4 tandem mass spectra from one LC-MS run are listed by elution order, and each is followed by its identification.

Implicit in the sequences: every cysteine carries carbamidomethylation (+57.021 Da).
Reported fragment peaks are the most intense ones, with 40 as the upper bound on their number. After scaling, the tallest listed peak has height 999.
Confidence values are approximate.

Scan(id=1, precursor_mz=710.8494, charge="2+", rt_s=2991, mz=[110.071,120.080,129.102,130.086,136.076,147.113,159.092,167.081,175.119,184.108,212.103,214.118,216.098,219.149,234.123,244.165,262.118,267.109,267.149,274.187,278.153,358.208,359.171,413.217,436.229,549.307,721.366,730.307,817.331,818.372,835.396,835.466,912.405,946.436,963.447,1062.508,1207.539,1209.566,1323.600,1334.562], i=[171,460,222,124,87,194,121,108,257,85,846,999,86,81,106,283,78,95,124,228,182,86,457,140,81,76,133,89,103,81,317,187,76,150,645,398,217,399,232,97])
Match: PNFVQNSMQLSR (confidence 0.90)
Annotated peaks: y(1) = 175.119 | y(6) = 721.366 | b(2) = 212.103 | b(3) = 359.171 | y(3)-NH3 = 358.208 | y(8)-NH3 = 946.436 | a(2) = 184.108 | imm(F) = 120.080

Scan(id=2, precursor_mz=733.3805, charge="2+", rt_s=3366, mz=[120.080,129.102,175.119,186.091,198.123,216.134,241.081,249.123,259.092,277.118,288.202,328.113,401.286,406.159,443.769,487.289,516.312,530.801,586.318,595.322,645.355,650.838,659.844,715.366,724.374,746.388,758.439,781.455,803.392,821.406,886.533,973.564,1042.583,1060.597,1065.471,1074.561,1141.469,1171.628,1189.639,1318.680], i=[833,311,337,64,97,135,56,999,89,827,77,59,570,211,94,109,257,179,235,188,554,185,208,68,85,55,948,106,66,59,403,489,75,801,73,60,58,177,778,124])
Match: FEESSKLEDLLR (confidence 0.99)
Annotated peaks: y(1) = 175.119 | y(2) = 288.202 | y(3) = 401.286 | y(4) = 516.312 | y(5) = 645.355 | y(6) = 758.439 | y(7) = 886.533 | y(7)²⁺ = 443.769 | y(8) = 973.564 | y(8)²⁺ = 487.289 | y(9) = 1060.597 | y(9)²⁺ = 530.801 | y(10) = 1189.639 | y(10)²⁺ = 595.322 | y(11) = 1318.680 | y(11)²⁺ = 659.844 | b(2) = 277.118 | b(3) = 406.159 | b(7) = 821.406 | b(9) = 1065.471 | y(9)-H2O = 1042.583 | y(10)-H2O = 1171.628 | y(10)-H2O²⁺ = 586.318 | y(11)-H2O²⁺ = 650.838 | b(7)-H2O = 803.392 | a(2) = 249.123 | precursor-H2O²⁺ = 724.374 | SK-H2O internal = 198.123 | SK internal = 216.134 | EE-H2O internal = 241.081 | EE internal = 259.092 | imm(F) = 120.080

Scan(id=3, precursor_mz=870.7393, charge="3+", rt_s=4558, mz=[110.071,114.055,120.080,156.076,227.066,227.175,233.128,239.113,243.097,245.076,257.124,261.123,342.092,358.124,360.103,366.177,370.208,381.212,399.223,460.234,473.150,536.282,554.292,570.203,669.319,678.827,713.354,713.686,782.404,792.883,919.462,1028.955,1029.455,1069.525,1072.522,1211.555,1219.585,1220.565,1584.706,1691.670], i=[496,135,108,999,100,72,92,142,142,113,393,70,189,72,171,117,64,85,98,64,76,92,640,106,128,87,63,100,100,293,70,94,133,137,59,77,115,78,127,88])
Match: [Acetyl]-AEDDPYLGRPEQMFHLDPSLTH (confidence 0.99)
Annotated peaks: y(1) = 156.076 | y(2) = 257.124 | y(3) = 370.208 | y(5) = 554.292 | y(6) = 669.319 | y(7) = 782.404 | y(8) = 919.462 | y(8)²⁺ = 460.234 | y(18)²⁺ = 1069.525 | b(1) = 114.055 | b(2) = 243.097 | b(3) = 358.124 | b(4) = 473.150 | b(5) = 570.203 | b(17)²⁺ = 1028.955 | y(2)-H2O = 239.113 | y(5)-H2O = 536.282 | ED-H2O internal = 227.066 | PY-CO internal = 233.128 | ED internal = 245.076 | PY internal = 261.123 | EDD-H2O internal = 342.092 | EDD internal = 360.103 | HLD internal = 366.177 | PSLT internal = 399.223 | imm(H) = 110.071 | imm(F) = 120.080 | b(17)²⁺ 13C = 1029.455

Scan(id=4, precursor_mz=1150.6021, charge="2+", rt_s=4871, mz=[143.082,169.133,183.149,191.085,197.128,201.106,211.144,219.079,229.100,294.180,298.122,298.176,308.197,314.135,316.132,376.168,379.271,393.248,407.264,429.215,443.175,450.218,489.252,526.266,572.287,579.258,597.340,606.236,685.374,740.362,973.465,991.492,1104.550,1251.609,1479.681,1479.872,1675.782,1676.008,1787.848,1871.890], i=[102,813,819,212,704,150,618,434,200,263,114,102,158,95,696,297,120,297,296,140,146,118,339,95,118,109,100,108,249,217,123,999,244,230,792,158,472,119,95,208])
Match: SMPIPVPVPMFLPTTLESTDK (confidence 0.90)
Annotated peaks: y(4) = 450.218 | y(5) = 579.258 | y(9) = 991.492 | b(2) = 219.079 | b(3) = 316.132 | b(4) = 429.215 | b(5) = 526.266 | b(3)-H2O = 298.122 | a(2) = 191.085 | PVP internal = 294.180 | PIP internal = 308.197 | PMF internal = 376.168 | PVPV internal = 393.248 | PIPV internal = 407.264 | PMFL internal = 489.252 | PVPMF internal = 572.287 | PVPMFL internal = 685.374

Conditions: Organism(s): Homo sapiens. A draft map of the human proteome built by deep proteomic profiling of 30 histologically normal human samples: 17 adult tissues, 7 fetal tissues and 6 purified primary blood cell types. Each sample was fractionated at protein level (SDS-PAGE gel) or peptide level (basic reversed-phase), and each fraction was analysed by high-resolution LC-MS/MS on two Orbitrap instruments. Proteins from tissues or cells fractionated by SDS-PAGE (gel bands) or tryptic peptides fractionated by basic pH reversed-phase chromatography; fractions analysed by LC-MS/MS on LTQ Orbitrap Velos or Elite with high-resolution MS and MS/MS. The sample: clinical group: histologically normal; time: adult; material: CD8+ T cells; extract: basic reversed-phase peptide fractionation; method: basic reversed-phase fractionation, LTQ Orbitrap Elite; fraction: 13. Tandem mass spectra were obtained by HCD.